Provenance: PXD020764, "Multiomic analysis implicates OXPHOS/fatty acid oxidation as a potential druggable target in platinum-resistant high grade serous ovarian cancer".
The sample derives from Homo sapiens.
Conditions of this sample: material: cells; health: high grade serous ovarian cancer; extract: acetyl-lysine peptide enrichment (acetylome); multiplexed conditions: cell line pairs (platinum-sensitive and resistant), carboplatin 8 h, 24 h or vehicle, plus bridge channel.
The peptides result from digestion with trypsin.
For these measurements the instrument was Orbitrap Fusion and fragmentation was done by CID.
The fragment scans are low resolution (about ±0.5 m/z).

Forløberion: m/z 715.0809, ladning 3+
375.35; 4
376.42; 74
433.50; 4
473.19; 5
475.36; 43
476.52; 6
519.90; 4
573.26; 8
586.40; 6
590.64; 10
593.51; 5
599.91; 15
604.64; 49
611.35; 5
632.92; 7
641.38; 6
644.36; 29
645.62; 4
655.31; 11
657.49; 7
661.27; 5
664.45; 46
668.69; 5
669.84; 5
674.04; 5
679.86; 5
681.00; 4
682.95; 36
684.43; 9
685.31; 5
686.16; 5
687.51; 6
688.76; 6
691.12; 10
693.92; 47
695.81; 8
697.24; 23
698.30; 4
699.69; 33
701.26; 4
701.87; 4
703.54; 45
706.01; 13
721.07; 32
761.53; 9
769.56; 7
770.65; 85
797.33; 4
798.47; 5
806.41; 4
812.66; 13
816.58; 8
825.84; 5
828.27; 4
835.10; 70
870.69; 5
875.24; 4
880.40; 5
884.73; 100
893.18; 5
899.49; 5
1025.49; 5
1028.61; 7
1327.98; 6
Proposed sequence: [TMT6plex]-ITEAPASEK[Acetyl]EIVEVK[TMT6plex]
Probability: 99%
Modified residues: a TMT 6/10/11-plex tag on the N-terminus, acetylation on K9 and a TMT 6/10/11-plex tag on K15 | Chemical formula: C90[13C]8H165N19[15N]2O31 | Calculated mass: 2142.2189 Da | Matched intensity: 65% | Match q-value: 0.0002 | Protein: High mobility group nucleosome-binding domain-containing protein 5 (HMGN5, P82970) | Protein's organism: Homo sapiens | Measured neutral mass: 2142.221 Da
Ion assignments:
y1: 376.42
y2: 475.36
y2 M+1: 476.52
b3: 573.26
y3-H2O: 586.40
b9(2+): 599.91
y3: 604.64
b4: 644.36
b10-H2O(2+): 655.31
b10(2+): 664.45
y10(2+): 701.87
y4: 703.54
b11(2+): 721.07
b12-H2O(2+): 761.53
b12(2+): 770.65
b6: 812.66
y5: 816.58
b13(2+): 835.10
b14(2+): 884.73
b7: 899.49
b8: 1028.61